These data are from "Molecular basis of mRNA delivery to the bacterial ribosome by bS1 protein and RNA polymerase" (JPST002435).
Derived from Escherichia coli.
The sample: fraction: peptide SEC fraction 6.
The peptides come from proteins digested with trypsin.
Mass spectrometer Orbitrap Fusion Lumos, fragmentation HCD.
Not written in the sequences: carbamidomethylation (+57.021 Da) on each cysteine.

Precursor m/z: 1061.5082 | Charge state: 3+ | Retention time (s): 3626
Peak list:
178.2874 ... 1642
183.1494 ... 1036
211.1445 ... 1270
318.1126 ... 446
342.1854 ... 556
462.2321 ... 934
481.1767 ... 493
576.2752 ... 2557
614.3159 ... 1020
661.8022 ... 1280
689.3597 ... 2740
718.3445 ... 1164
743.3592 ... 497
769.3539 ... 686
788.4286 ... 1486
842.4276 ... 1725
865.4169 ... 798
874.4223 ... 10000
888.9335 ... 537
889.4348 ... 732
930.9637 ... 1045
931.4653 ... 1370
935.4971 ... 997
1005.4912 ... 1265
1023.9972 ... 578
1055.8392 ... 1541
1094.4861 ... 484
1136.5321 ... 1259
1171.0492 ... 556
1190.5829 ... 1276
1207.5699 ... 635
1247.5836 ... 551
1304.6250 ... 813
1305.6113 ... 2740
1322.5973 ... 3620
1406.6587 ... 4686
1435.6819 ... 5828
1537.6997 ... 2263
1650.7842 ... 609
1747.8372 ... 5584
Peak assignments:
| m/z | ion |
|---|---|
| 462.2321 | y4 |
| 576.2752 | y5 +N |
| 689.3597 | y6 +I |
| 788.4286 | y7 +V |
| 935.4971 | y8 +F |
| 1190.5829 | y11 +N[Ammonia-loss]GT |
| 1305.6113 | y12 +D |
| 1406.6587 | y13 +T |
| 1537.6997 | y14 +M |
| 769.3539 | y14^2 |
| 1650.7842 | y15 +L |
| 1747.8372 | y16 +P |
| 874.4223 | y16^2 |
| 930.9637 | y17^2 +I |
| 1023.9972 | y19^2 +GE |
| 1171.0492 | y21^2 +YM |
| 614.3159 | b5 |
| 743.3592 | b6 +E |
| 842.4276 | b7 +V |
| 1005.4912 | b8 +Y |
| 1136.5321 | b9 +M |
| 1322.5973 | b11 +GE |
| 661.8022 | b11^2 |
| 1435.6819 | b12 +I |
| 718.3445 | b12^2 |
| 888.9335 | b15^2 +PLM |
| 1247.5836 | b22^2 |
| 865.4169 | y16-18^2 |
| 1055.8392 | parent-17^3 |
| 183.1494 | internal IP-28 |
| 211.1445 | internal IP |
| 318.1126 | internal MGE |
| 342.1854 | internal PLM |
| 481.1767 | internal YMGE |
| 889.4348 | b15^2 13C |
| 931.4653 | y17^2 13C |
Proposed sequence: DIKEQEVYMGEIPLMTDN[Ammonia-loss]GTFVINGTER
Reliability: 0.70
Measured neutral mass: 3181.503 Da